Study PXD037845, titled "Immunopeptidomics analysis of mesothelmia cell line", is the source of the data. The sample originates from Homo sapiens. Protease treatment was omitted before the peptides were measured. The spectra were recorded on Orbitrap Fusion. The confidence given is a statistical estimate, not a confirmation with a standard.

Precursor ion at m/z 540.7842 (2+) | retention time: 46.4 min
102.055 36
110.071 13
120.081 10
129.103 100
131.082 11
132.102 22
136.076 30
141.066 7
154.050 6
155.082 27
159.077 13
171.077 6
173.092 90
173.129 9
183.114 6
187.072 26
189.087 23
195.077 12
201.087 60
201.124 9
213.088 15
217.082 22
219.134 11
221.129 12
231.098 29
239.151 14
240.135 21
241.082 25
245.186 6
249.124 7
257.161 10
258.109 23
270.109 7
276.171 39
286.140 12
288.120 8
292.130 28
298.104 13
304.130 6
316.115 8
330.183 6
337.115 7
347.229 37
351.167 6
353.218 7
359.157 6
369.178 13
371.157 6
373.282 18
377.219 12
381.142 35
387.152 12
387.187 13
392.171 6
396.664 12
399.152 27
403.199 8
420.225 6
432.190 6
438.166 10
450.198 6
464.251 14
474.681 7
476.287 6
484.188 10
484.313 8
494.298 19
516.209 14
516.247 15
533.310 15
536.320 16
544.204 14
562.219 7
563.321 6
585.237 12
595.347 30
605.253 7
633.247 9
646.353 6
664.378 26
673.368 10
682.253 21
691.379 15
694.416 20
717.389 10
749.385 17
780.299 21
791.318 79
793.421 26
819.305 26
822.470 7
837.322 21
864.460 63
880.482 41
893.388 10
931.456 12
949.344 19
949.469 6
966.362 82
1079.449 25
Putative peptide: AEGEVTFKSI (0.99)
Mods: none | Theoretical neutral mass: 1079.5499 Da | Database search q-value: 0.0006 | Order taken from the database: A1-E2
Peak assignments:
- 102.06: imm(E)
- 120.08: imm(F)
- 132.10: y1
- 173.09: a2
- 201.09: b2
- 201.12: y2-H2O
- 219.13: y2
- 258.11: b3
- 286.14: internal-GEV
- 298.10: internal-EGE-H2O
- 316.12: internal-EGE
- 347.23: y3
- 359.16: a4
- 377.22: internal-TFK
- 387.15: b4
- 387.19: internal-GEVT
- 464.25: internal-TFKS
- 476.29: y4-H2O
- 494.30: y4
- 595.35: y5
- 694.42: y6
- 880.48: y8
- 931.46: b9-H2O
- 949.47: b9